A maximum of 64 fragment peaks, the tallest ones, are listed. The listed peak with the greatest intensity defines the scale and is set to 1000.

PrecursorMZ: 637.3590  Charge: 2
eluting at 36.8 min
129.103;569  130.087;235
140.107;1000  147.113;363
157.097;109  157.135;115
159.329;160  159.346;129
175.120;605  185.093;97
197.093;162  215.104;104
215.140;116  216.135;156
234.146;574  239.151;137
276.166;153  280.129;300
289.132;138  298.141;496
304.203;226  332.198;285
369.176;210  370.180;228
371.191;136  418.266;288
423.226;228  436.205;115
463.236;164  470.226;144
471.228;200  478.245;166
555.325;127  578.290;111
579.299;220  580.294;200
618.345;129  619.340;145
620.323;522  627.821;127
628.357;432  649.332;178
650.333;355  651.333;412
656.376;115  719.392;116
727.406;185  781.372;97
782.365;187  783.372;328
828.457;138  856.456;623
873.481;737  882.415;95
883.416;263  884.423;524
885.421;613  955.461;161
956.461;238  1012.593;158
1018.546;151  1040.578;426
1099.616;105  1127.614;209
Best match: VRDALTAEK[Propionyl]SK [probable, 90%]
Mods: propionylation on K9; Calculated monoisotopic mass: 1272.7038 Da; Mass error: -0.2 ppm; Matched intensity: 31%; Bond coverage: 7 of 10; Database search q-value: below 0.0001; Taxon: Homo sapiens
Ions assigned: b8 856.456, y2 234.146, y1-H2O 129.103, parent-H2O²⁺ 628.357, b9 1040.578, y1 147.113, y3 418.266, y1-NH3 130.087, b10 1127.614, b7 727.406, y2-H2O 216.135, y9 1018.546, a8 828.457, b2-NH3 239.151, y5 618.345, b5 555.325, y6 719.392, b6 656.376, a10 1099.616

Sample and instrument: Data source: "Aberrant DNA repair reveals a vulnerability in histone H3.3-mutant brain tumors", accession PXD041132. Species: Homo sapiens. The sample: strain: U2OS; material: cells (histone gel bands from total extract). Digestion enzyme: trypsin. For these measurements the instrument was Q Exactive HF and fragmentation was done by HCD.